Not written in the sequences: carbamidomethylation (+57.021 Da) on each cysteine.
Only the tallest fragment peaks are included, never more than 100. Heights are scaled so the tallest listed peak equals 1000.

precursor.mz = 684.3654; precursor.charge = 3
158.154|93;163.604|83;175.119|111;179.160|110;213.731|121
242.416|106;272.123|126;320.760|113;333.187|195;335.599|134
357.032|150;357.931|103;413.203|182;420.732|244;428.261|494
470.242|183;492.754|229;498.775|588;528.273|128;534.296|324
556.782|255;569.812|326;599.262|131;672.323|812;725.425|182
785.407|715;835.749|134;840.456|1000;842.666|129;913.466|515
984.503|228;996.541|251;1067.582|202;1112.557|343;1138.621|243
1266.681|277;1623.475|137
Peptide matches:
#1 RTGIPTVDVGAAQLAMHSAR (prob. 99%)
Elemental formula: C86H147N29O27S
Precursor mass error: +0.1 ppm
Matched intensity: 84%
Cleavages seen: 12 of 19
Protein: Probable M18 family aminopeptidase 2 (apeB, I7FLC6)
Position in protein: 380-399
Organism: Mycolicibacterium smegmatis
Measured neutral mass: 2050.074 Da
Specificity: one end was not made by the enzyme
Order not fixed by the main ion series: R1-I4, P5-V7, A15-M16, S18-A19
Matched peaks:
175.119	y1
272.123	internal DVG
333.187	y3
413.203	internal PTVD
420.732	b8++
428.261	b4
470.242	y4
492.754	y9++
498.775	b10++
528.273	y10++
534.296	b11++
556.782	y11++
569.812	b12++
672.323	y6
725.425	b7
785.407	y7
840.456	b8
913.466	y8
984.503	y9
996.541	b10
1067.582	b11
1112.557	y11
1138.621	b12
1266.681	b13

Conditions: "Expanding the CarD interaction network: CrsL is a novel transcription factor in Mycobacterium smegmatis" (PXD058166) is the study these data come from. Material from Mycolicibacterium smegmatis was analysed. Cleaved with trypsin. Recorded with HCD fragmentation (instrument: Orbitrap Fusion Lumos).